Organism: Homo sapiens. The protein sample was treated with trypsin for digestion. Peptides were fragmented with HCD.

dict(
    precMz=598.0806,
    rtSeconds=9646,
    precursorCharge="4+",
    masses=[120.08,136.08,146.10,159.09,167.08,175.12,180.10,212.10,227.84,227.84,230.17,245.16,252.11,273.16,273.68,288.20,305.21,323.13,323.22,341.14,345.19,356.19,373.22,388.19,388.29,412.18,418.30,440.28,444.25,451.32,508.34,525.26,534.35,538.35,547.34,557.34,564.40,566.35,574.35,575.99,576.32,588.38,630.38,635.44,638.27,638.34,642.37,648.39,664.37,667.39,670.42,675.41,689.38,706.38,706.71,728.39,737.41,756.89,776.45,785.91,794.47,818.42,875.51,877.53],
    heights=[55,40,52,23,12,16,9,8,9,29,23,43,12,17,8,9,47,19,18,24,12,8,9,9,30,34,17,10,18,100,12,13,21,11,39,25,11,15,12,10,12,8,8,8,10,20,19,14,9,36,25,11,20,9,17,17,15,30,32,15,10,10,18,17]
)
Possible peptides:
1. [TMTpro]-LETQVWEAHNPLTDK[TMTpro] | secure, 99%
PTMs: a TMTpro tag on the N-terminus and a TMTpro tag on K15
Molecular formula: C95[13C]14H171N23[15N]4O32
Intensity explained: 31%
Protein's organism: Homo sapiens
Order not fixed by the main ion series: W6-N10, P11-L12
Labelled peaks: 159.09 [immonium W] | 305.21 [cleaved tag] | 418.30 [b1] | 451.32 [y1] | 547.34 [b2] | 566.35 [y2] | 630.38 [b3-H2O] | 648.39 [b3] | 667.39 [y3] | 756.89 [b10²⁺] | 776.45 [b4] | 875.51 [b5] | 877.53 [y5]